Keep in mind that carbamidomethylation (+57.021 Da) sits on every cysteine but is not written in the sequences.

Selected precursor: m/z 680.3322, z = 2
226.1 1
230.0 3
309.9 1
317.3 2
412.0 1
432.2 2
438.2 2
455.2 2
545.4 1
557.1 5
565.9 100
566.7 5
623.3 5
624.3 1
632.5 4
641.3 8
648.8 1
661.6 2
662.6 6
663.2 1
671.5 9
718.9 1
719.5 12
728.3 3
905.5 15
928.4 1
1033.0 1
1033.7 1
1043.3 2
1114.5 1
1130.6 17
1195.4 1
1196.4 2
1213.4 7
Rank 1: NDPQWSSLDAVK
Confidence: 99%
Mods: none
Error: +2.4 ppm
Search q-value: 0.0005
Order not fixed by the main ion series: N1-D2, P3-Q4
Fragment annotation:
226.1 1 ?
230.0 3 b2
309.9 1 ?
317.3 2 y3
412.0 1 ?
432.2 2 y4
438.2 2 b4-NH3
455.2 2 b4
545.4 1 y5
557.1 5 ?
565.9 100 y10^2
566.7 5 ?
623.3 5 ?
624.3 1 ?
632.5 4 y6
641.3 8 b5
648.8 1 ?
661.6 2 ?
662.6 6 ?
663.2 1 ?
671.5 9 prec-H2O^2
718.9 1 ?
719.5 12 y7
728.3 3 b6
905.5 15 y8
928.4 1 ?
1033.0 1 ?
1033.7 1 ?
1043.3 2 ?
1114.5 1 b10
1130.6 17 y10
1195.4 1 ?
1196.4 2 ?
1213.4 7 b11

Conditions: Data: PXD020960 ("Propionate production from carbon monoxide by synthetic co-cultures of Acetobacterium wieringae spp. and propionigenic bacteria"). The study's record names Acetobacterium wieringae and Anaerotignum neopropionicum DSM 3847. Conditions of this sample: strain: Acetobacterium wieringae strain JM + Anaerotignum neopropionicum DSM 3847; material: cell pellet; treatment: carbon monoxide with 20 mM acetate; medium: basal medium with 1 mM formate, 0.1 g/L yeast extract, 20 mM acetate, CO/N2/CO2 (50:30:20) headspace; time: day 15; extract: SDS lysate, in-gel trypsin digest; fraction: gel slice 3. Proteins were digested with trypsin. The peptide ions were fragmented by CID; the mass spectrometer was LTQ Orbitrap. The fragment scans are low resolution (about ±0.5 m/z).